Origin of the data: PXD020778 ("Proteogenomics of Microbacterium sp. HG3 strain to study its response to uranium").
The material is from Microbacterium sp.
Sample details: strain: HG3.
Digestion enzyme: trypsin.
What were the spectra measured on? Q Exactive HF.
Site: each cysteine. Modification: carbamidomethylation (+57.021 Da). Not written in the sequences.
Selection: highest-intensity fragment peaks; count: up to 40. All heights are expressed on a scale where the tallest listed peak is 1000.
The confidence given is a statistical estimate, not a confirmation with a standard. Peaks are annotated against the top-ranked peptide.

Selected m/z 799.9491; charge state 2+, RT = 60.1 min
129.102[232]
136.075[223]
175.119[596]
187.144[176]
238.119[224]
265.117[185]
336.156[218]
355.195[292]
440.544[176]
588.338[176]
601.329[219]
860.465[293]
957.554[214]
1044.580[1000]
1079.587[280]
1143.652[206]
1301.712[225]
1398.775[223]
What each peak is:
  175.119 y1+ +R
  588.338 y5+
  957.554 y8+ +QQL
  1044.580 y9+ +S
  1143.652 y10+ +V
  1301.712 y12+ +SA
  1398.775 y13+ +P
  355.195 int. PSAV
Interpretation: VTPSAVSQQLATLQR, probability 0.99
Formula: C68H119N21O23; Precursor mass error: +3.0 ppm; Backbone bonds with an ion: 7 of 14; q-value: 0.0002; Residues whose order the peaks leave open: V1-T2, S4-A5, Q8-L10, A11-Q14